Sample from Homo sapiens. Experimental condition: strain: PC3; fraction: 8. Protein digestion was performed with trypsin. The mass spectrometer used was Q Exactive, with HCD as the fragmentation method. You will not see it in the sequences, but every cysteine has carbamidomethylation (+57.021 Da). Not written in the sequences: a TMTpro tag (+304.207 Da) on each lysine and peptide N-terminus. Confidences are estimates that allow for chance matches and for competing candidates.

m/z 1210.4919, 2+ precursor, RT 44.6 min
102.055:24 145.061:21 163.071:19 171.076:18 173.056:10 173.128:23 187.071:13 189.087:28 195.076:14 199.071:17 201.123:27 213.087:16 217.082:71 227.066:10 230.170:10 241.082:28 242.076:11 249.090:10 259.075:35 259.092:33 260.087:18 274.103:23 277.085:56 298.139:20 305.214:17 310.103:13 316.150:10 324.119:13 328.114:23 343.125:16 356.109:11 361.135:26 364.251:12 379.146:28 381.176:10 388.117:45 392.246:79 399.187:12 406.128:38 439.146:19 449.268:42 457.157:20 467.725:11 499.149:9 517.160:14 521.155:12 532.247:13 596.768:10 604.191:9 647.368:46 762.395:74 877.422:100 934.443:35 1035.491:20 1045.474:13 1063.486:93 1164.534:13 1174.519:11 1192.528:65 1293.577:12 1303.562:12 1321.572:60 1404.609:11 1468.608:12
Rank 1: SGPTDDGEEEM(ox)EEDTVTN(deam)GS, high
Modified residues: oxidation on M11 and deamidation on N18
Elemental formula: C88[13C]7H147N21[15N]2O48S
Monoisotopic mass: 2418.9665 Da
Error: +1.1 ppm
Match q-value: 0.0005
Protein: U2 small nuclear ribonucleoprotein A' (SNRPA1, P09661)
Position in protein: 236-255
Taxon: Homo sapiens
Fragment matches:
102.055	imm(E)
145.061	y2-H2O
163.071	y2
173.056	int DG
173.128	int TV-CO
187.071	int GE
189.087	int TD-CO
199.071	int TD-H2O
201.123	int TV
217.082	int TD
241.082	int EE-H2O
249.090	int EM(ox)-CO
259.075	int EM(ox)-H2O
259.092	int EE
260.087	y3-H2O
274.103	int TN(deam)G
277.085	int EM(ox)
298.139	int DTV-H2O
305.214	tag ion
316.150	int DTV
361.135	y4-H2O
364.251	a1
379.146	y4
388.117	int EEM(ox)-H2O
392.246	b1
406.128	int EEM(ox)
449.268	b2
521.155	int M(ox)EED
647.368	b4
762.395	b5
877.422	b6
934.443	b7
1035.491	a8
1045.474	b8-H2O
1063.486	b8
1164.534	a9
1174.519	b9-H2O
1192.528	b9
1293.577	a10
1303.562	b10-H2O
1321.572	b10
1404.609	b11-CH4SO
1468.608	b11